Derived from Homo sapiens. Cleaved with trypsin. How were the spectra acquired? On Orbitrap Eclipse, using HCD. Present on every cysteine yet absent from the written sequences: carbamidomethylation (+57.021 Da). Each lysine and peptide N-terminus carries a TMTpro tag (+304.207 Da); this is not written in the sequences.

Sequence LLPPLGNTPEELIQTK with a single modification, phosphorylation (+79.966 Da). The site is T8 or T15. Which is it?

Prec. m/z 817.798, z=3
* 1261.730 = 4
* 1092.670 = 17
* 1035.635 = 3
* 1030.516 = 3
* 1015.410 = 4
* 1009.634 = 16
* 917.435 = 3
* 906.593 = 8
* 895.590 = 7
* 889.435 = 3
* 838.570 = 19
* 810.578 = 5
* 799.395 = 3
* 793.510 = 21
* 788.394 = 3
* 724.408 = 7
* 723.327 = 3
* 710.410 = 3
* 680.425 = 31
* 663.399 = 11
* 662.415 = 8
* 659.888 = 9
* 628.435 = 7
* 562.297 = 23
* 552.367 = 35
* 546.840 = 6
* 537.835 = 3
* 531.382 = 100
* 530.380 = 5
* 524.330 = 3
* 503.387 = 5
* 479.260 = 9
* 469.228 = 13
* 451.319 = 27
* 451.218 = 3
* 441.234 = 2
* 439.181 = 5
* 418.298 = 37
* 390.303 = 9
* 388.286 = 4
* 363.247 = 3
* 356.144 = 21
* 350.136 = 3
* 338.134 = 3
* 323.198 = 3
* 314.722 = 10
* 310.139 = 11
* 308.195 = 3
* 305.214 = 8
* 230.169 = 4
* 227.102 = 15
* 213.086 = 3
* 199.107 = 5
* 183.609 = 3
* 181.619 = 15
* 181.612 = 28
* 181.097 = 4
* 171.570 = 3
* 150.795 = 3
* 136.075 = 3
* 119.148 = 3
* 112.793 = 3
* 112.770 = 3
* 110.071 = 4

The site is T8, that is, LLPPLGNT(ph)PEELIQTK. Compatible with y2 at 552.367, y3 at 680.425 and y4 at 793.510: T8. Not compatible: T15.

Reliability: 0.99
Annotated peaks: {"y1": 451.319, "y2": 552.367, "y3": 680.425, "y4": 793.510, "y5": 906.593, "y6": 1035.635, "y8": 1261.730, "b1": 418.298, "b2": 531.382, "b3": 628.435, "b5": 838.570, "b6": 895.590, "b7": 1009.634, "y3-18": 662.415, "y3-17": 663.399, "b8-98": 1092.670, "a1": 390.303, "a2": 503.387, "a5": 810.578, "internal PE-28": 199.107, "internal PE": 227.102, "internal LPP": 308.195, "internal PEE-18": 338.134, "internal PEE": 356.144, "internal PEEL": 469.228, "internal PPLGN": 479.260, "cleaved tag": 305.214}